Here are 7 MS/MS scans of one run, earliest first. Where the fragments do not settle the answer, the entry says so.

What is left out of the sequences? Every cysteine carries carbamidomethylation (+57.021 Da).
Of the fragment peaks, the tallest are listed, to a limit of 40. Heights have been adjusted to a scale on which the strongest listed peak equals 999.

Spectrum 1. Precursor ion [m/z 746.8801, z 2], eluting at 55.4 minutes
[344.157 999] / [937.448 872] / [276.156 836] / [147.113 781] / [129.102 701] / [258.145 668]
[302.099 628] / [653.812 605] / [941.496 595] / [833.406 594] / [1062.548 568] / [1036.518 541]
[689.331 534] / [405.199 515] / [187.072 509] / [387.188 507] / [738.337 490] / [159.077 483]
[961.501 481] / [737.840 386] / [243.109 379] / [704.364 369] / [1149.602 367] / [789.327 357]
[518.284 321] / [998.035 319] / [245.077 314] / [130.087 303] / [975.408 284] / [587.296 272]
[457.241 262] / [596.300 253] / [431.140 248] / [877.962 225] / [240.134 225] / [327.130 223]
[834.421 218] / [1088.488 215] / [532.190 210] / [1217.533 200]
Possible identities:
#1 DGK[Carbamyl]LVSESSDVVSK - 25%
#2 [Carbamyl]-DGKLVSESSDVVSK - 15%
#3 none of these - 60%
The doubt is over which residue is modified.
Annotation (top candidate):
* 129.102 = y1-H2O
* 130.087 = y1-NH3
* 147.113 = y1
* 327.130 = b3-NH3
* 344.157 = b3
* 457.241 = b4
* 937.448 = y9
* 1036.518 = y10
* 1149.602 = y11

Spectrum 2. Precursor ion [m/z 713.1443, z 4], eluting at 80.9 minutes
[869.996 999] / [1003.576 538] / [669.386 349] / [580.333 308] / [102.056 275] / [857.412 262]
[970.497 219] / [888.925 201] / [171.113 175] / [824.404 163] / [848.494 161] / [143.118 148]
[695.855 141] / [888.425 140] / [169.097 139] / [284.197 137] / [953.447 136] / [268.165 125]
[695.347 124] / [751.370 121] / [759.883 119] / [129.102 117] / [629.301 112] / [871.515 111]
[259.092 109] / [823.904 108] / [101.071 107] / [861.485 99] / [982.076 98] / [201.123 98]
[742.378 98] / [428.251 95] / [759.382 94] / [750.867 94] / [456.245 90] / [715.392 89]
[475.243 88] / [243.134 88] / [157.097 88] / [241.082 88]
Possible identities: unknown

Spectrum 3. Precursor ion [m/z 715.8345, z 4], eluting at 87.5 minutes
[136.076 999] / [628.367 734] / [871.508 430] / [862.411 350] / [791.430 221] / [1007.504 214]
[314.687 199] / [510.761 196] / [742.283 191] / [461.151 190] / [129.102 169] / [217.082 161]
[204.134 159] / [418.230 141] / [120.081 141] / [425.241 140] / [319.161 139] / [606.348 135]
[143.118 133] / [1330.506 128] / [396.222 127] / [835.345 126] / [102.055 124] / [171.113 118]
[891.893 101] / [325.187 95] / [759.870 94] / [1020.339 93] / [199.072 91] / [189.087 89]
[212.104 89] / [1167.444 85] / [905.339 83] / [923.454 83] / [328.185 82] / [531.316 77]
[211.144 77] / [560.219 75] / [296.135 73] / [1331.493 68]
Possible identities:
#1 GTHMEN[Deamidated]AYDFYKPNLASEYPLVDGK - 90%
Elemental formula: C129H186N30O42S
Explained intensity: 72%
Taxon: Mus musculus
Annotation:
* 102.055 = immonium E
* 120.081 = immonium F
* 129.102 = y1-H2O
* 136.076 = immonium Y
* 189.087 = internal SE-CO
* 199.072 = internal SE-H2O
* 204.134 = y2
* 211.144 = internal PL
* 212.104 = internal PN
* 217.082 = internal SE
* 296.135 = b3
* 314.687 = y6++
* 319.161 = y3
* 325.187 = internal PNL
* 328.185 = internal LVD
* 396.222 = y7++
* 418.230 = y4
* 425.241 = internal PLVD
* 531.316 = y5
* 628.367 = y6
* 742.283 = b7
* 791.430 = y7
* 835.345 = b14++
* 891.893 = b15++
* 905.339 = b8
* 1007.504 = y9
* 1167.444 = b10
* 1330.506 = b11

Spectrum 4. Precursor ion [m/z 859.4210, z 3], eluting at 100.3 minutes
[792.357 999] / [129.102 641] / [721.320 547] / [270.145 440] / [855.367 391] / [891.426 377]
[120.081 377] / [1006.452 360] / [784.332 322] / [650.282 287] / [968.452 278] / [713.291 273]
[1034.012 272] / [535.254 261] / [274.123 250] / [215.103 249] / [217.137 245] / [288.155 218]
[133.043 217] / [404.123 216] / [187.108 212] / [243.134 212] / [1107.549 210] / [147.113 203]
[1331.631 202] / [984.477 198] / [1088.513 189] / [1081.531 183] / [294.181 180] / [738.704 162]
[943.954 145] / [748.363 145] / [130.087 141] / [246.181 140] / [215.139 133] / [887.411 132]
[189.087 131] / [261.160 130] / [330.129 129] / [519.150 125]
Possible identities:
#1 STVLSLDW[Dioxidation]HPNNVLLAAGSCDFK - 35%
#2 none of these - 65%
Annotation:
* 120.081 = immonium F
* 129.102 = y1-H2O
* 130.087 = y1-NH3
* 133.043 = immonium C(cam)
* 147.113 = y1
* 189.087 = b2
* 270.145 = b3-H2O
* 288.155 = b3
* 294.181 = y2
* 713.291 = y6
* 748.363 = b13++
* 784.332 = y7
* 855.367 = y8
* 968.452 = y9
* 1081.531 = y10
* 1088.513 = y19++

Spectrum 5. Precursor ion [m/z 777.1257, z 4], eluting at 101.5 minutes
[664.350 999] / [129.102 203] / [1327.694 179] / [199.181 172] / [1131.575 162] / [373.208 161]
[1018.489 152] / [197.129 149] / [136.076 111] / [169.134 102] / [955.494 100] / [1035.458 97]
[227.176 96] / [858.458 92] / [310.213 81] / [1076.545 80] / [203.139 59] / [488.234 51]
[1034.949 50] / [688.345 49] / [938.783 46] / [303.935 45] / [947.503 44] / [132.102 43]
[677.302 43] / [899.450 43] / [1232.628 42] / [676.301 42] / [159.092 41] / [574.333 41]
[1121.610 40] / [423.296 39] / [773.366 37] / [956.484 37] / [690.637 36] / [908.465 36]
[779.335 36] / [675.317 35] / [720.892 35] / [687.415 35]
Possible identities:
#1 KYVMSWIKPGMTMIEICEKLEDCSR isolated at M+1 - 60%
#2 none of these - 40%
Annotation:
* 136.076 = immonium Y
* 159.092 = immonium W
* 779.335 = y6
* 908.465 = b7
* 1034.949 = y17++
* 1035.458 = y17++ M+1

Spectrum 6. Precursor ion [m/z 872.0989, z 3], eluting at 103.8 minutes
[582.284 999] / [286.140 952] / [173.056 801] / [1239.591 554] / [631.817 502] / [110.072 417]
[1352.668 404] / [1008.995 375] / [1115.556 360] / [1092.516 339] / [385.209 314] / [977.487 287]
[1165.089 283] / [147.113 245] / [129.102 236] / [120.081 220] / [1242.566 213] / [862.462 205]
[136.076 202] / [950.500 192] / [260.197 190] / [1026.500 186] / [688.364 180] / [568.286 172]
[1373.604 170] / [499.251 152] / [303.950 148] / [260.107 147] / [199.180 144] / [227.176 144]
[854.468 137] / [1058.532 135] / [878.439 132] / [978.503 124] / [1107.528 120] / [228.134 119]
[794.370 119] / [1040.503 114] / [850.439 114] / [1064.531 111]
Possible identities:
#1 [Carbamyl]-EIVNVGHSFHVIFDDSSNQSVLK - 90%
Elemental formula: C115H176N32O38
Explained intensity: 76%
Taxon: Mus musculus
Annotation:
* 110.072 = immonium H
* 120.081 = immonium F
* 129.102 = y1-H2O
* 147.113 = y1
* 173.056 = b1
* 260.197 = y2
* 286.140 = b2
* 385.209 = b3
* 499.251 = b4
* 582.284 = b10++
* 631.817 = b11++
* 688.364 = b12++
* 862.462 = y8
* 977.487 = y9
* 1008.995 = y18++
* 1026.500 = b9
* 1058.532 = y19++
* 1092.516 = y10
* 1115.556 = y20++
* 1165.089 = y21++
* 1239.591 = y11
* 1352.668 = y12

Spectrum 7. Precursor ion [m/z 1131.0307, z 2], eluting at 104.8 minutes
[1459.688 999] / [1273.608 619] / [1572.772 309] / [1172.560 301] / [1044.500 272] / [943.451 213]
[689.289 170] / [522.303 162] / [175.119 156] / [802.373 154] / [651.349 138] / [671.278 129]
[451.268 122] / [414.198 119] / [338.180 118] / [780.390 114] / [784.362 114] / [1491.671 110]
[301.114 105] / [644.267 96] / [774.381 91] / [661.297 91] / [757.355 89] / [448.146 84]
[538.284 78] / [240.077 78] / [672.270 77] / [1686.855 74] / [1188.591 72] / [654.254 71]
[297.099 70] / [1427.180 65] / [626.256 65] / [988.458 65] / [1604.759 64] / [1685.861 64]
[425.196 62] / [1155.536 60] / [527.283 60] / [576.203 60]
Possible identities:
#1 GW[Dioxidation]GDQLIWTQTYEEALYR - 85%
#2 none of these - 15%
Elemental formula: C103H145N25O33
Explained intensity: 84%
Taxon: Mus musculus
Annotation:
* 175.119 = y1
* 301.114 = internal GDQ
* 338.180 = y2
* 414.198 = internal GDQL
* 448.146 = b4
* 451.268 = y3
* 522.303 = y4
* 576.203 = b5
* 651.349 = y5
* 661.297 = a6
* 671.278 = b6-H2O
* 672.270 = b6-NH3
* 689.289 = b6
* 774.381 = a7
* 780.390 = y6
* 784.362 = b7-H2O
* 802.373 = b7
* 943.451 = y7
* 988.458 = b8
* 1044.500 = y8
* 1155.536 = y9-NH3
* 1172.560 = y9
* 1273.608 = y10
* 1459.688 = y11
* 1572.772 = y12
* 1685.861 = y13
* 1686.855 = y13 M+1

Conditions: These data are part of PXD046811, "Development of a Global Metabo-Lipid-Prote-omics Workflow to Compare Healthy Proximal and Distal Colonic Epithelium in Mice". Species sampled: Mus musculus. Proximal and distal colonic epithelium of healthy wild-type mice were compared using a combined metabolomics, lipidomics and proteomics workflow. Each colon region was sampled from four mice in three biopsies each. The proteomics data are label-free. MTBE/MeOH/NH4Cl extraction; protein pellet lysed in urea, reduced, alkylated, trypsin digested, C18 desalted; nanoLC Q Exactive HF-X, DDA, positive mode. Conditions of this sample: genotype: wild type; health: healthy. Peptides were generated by digestion with trypsin. Fragment spectra were generated by HCD and measured on Q Exactive HF-X.